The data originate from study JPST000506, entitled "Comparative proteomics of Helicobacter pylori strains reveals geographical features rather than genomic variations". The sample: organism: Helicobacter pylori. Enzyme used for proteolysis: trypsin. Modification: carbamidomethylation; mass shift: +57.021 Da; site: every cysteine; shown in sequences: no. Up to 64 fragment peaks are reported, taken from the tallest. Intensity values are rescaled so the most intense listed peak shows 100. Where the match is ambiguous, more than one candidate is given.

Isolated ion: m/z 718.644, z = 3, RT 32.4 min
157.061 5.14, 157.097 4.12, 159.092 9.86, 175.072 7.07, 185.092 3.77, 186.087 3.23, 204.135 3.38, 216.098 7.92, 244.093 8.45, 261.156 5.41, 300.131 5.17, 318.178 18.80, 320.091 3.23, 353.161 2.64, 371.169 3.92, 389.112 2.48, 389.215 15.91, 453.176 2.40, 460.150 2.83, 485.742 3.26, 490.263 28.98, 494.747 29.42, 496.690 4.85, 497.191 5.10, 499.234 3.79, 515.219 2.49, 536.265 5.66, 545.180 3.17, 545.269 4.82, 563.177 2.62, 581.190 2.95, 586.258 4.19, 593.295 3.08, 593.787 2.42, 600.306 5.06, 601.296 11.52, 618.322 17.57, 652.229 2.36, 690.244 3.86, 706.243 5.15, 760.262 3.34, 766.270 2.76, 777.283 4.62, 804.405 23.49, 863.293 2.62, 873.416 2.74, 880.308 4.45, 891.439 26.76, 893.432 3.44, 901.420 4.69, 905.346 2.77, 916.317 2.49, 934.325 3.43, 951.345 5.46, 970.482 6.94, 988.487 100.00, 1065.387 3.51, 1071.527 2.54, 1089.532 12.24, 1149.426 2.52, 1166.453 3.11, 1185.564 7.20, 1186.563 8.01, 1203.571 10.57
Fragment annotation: 204.135 is y2+ +GK | 261.156 is y3+ +G | 318.178 is y4+ +G | 389.215 is y5+ +A | 490.263 is y6+ +T | 618.322 is y7+ +Q | 804.405 is y8+ +W | 891.439 is y9+ +S | 988.487 is y10+ +P | 494.747 is y10++ | 1089.532 is y11+ +T | 545.269 is y11++ | 1203.571 is y12+ +N | 175.072 is b2+ +SS | 581.190 is b6+ | 652.229 is b7+ +A | 766.270 is b8+ +N | 880.308 is b9+ +N | 951.345 is b10+ +A | 1065.387 is b11+ +N | 1166.453 is b12+ +T | 600.306 is y7-H2O+ | 601.296 is y7-NH3+ | 873.416 is y9-H2O+ | 970.482 is y10-H2O+ | 485.742 is y10-H2O++ | 1071.527 is y11-H2O+ | 536.265 is y11-H2O++ | 1185.564 is y12-H2O+ | 1186.563 is y12-NH3+ | 593.295 is y12-H2O++ | 593.787 is y12-NH3++ | 157.061 is b2-H2O+ | 244.093 is b3-H2O+ | 563.177 is b6-H2O+ | 863.293 is b9-NH3+ | 934.325 is b10-NH3+ | 1149.426 is b12-NH3+ | 157.097 is PS-CO internal | 185.092 is PS internal | 186.087 is AN internal | 216.098 is NT internal | 300.131 is ANN internal | 320.091 is N(deam)GM(ox) internal | 353.161 is PSW-H2O internal | 371.169 is PSW internal | 499.234 is PSWQ internal | 159.092 is Imm-W
Candidate peptides:
  SSSN(deam)GM(ox)ANNANTPSWQTAGGGK	95%
Modifications: deamidation on N4 and oxidation on M6
Share of listed intensity explained: 89%
Bonds covered: 16 of 21
Organism: Helicobacter pylori